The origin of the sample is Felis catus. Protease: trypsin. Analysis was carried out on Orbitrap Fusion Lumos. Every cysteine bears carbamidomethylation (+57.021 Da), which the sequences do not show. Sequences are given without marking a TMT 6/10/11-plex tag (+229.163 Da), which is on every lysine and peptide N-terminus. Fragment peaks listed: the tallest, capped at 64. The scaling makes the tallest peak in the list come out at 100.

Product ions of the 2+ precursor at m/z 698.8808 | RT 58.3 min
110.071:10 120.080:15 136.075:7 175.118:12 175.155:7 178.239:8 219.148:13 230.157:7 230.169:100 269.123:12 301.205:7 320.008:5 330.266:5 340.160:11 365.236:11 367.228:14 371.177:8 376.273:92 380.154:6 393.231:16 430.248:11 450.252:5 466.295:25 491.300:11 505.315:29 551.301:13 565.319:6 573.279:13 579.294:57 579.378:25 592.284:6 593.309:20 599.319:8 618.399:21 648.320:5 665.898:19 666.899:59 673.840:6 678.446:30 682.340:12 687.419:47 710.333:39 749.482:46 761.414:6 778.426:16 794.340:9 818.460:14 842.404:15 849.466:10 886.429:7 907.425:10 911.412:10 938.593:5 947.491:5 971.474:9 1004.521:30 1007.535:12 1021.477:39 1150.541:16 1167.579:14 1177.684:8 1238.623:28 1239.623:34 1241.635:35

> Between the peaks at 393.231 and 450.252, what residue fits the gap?
The spacing of 57.021 matches glycine (G), whose residue mass is 57.021.

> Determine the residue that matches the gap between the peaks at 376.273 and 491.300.
Between the peaks lies a gap of 115.027, matching aspartate (D), for which the residue mass is 115.027.

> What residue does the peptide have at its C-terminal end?
That is lysine (K).

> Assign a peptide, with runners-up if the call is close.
{"YGEMPVDK": "very high, 99%"}

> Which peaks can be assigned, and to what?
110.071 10 unassigned
120.080 15 unassigned
136.075 7 immonium Y
175.118 12 unassigned
175.155 7 unassigned
178.239 8 unassigned
219.148 13 unassigned
230.157 7 unassigned
230.169 100 whole tag
269.123 12 unassigned
301.205 7 unassigned
320.008 5 unassigned
330.266 5 unassigned
340.160 11 unassigned
365.236 11 a1
367.228 14 unassigned
371.177 8 unassigned
376.273 92 y1
380.154 6 unassigned
393.231 16 b1
430.248 11 unassigned
450.252 5 b2
466.295 25 unassigned
491.300 11 y2
505.315 29 unassigned
551.301 13 a3
565.319 6 unassigned
573.279 13 unassigned
579.294 57 b3
579.378 25 unassigned
592.284 6 unassigned
593.309 20 unassigned
599.319 8 unassigned
618.399 21 unassigned
648.320 5 unassigned
665.898 19 unassigned
666.899 59 unassigned
673.840 6 unassigned
678.446 30 unassigned
682.340 12 a4
687.419 47 y4
710.333 39 b4
749.482 46 unassigned
761.414 6 unassigned
778.426 16 unassigned
794.340 9 unassigned
818.460 14 y5
842.404 15 unassigned
849.466 10 unassigned
886.429 7 unassigned
907.425 10 unassigned
911.412 10 unassigned
938.593 5 unassigned
947.491 5 unassigned
971.474 9 unassigned
1004.521 30 y7
1007.535 12 unassigned
1021.477 39 b7
1150.541 16 unassigned
1167.579 14 unassigned
1177.684 8 unassigned
1238.623 28 unassigned
1239.623 34 unassigned
1241.635 35 unassigned
Probably co-isolated: HVLVAPGNAGTACLEK [z=3] - 466.295 = b2, 505.315 = y2, 579.378 = b3, 618.399 = y3, 678.446 = b4, 749.482 = b5, 778.426 = y4, 849.466 = y5, 1007.535 = y7